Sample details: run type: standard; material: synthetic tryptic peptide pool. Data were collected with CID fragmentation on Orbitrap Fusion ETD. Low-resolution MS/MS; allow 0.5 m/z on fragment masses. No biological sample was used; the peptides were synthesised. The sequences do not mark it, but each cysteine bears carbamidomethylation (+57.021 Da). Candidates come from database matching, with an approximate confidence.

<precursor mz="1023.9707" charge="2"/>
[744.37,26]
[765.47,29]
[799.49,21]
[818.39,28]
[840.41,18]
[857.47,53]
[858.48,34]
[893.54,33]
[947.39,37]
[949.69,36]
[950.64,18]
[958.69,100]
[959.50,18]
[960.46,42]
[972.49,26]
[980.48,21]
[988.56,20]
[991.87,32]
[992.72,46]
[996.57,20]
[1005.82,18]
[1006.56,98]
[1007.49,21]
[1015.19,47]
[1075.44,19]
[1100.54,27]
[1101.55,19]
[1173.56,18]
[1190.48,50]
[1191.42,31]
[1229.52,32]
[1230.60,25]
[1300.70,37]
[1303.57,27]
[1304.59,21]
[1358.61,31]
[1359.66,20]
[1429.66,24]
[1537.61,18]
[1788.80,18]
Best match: LGNPQSFLDQEEADDQQL
Assignment confidence: 0.90
Could also be: none found
Molecular formula: C86H131N23O35
Calculated monoisotopic mass: 2045.9178 Da
Precursor mass error: +4.4 ppm
Explained intensity: 49%
Cleavages seen: 8 of 17
Neutral mass: 2045.927 Da
Termini: one end was not made by the enzyme
Residues whose order the peaks leave open: L1-Q5, S6-F7, D14-L18
Assigned peaks:
818.39 y7
947.39 y8
1075.44 y9
1190.48 y10
1303.57 y11
1537.61 y13
744.37 b7
857.47 b8
972.49 b9
1100.54 b10
1229.52 b11
1358.61 b12
1429.66 b13
840.41 b8-17
1015.19 prec-18^2
858.48 b8 M+1
1101.55 b10 M+1
1191.42 y10 M+1
1230.60 b11 M+1
1304.59 y11 M+1
1359.66 b12 M+1